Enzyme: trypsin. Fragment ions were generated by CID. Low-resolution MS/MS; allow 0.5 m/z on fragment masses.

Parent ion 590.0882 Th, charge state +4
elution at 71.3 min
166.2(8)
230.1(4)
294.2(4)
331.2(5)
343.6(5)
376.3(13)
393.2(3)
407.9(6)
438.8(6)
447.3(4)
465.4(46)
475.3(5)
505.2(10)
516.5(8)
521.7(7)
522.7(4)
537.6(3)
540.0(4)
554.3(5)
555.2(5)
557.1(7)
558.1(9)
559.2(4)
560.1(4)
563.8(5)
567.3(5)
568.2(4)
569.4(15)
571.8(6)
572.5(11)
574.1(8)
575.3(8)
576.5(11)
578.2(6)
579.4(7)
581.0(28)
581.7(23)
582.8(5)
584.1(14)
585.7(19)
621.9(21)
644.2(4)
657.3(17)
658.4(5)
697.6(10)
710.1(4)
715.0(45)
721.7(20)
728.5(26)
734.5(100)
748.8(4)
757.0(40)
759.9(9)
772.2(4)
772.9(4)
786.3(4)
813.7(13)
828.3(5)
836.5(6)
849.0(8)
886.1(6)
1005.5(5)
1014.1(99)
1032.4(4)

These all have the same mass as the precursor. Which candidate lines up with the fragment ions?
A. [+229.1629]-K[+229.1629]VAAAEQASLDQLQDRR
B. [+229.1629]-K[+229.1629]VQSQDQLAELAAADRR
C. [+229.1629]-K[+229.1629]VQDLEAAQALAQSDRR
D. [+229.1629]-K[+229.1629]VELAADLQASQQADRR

It's C: [+229.1629]-K[+229.1629]VQDLEAAQALAQSDRR.

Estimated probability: 99%
Assigned peaks:
m/z 1014.1: b15^2+
m/z 465.4: b4^2+
m/z 715.0: y13^2+
m/z 757.0: b10^2+
m/z 728.5: b16^3+
m/z 621.9: b7^2+
m/z 721.7: b9^2+
m/z 657.3: b8^2+
m/z 813.7: b11^2+
m/z 558.1: y15^3+ or y10^2+
m/z 849.0: b12^2+
m/z 166.2: y2^2+
m/z 886.1: y16^2+
m/z 407.9: b3^2+
m/z 836.5: y15^2+